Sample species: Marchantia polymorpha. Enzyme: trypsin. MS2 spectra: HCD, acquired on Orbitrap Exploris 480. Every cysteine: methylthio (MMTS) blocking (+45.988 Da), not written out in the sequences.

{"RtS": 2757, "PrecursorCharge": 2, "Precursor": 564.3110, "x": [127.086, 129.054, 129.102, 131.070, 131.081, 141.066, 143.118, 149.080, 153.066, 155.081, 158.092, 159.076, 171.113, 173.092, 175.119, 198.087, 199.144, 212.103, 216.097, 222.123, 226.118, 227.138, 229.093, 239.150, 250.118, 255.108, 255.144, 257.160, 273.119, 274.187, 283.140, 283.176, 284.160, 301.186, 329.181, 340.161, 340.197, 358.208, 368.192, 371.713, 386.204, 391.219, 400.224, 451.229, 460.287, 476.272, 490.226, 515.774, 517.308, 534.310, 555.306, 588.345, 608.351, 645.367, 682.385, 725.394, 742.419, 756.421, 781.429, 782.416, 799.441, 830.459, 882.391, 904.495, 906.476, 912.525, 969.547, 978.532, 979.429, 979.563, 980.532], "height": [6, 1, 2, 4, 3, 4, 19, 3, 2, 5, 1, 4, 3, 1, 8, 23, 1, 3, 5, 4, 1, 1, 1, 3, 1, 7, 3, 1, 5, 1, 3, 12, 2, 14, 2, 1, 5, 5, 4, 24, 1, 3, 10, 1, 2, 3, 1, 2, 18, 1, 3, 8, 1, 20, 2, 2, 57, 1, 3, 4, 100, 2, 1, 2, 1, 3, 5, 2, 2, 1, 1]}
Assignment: GTGIGPGAGSVVR [99%]
Modified residues: none; Calculated monoisotopic mass: 1126.6095 Da; Precursor error: -1.8 ppm; Explained intensity: 84%; Backbone bonds with an ion: 10 of 12; Observed mass: 1126.607 Da; Residues whose order the peaks leave open: G1-T2, S10-V11
Identified fragments: int GP-CO 127.09, a2 131.08, b2-H2O 141.07, int GI-CO 143.12, int GP 155.08, y1-NH3 158.09, b2 159.08, int GI 171.11, y1 175.12, b3-H2O 198.09, int VV 199.14, int GPG 212.10, b3 216.10, int PGA 226.12, y2-NH3 257.16, int GAGS 273.12, y2 274.19, int GPGA 283.14, a4 301.19, b4 329.18, a5 358.21, b5-H2O 368.19, y8++ 371.71, b5 386.20, y9-H2O++ 391.22, y9++ 400.22, y4 460.29, y11-H2O++ 476.27, y5 517.31, precursor-H2O++ 555.31, y6 588.35, y7 645.37, y8-NH3 725.39, y8 742.42, y9-H2O 781.43, y9-NH3 782.42, y9 799.44, y10 912.53, y11 969.55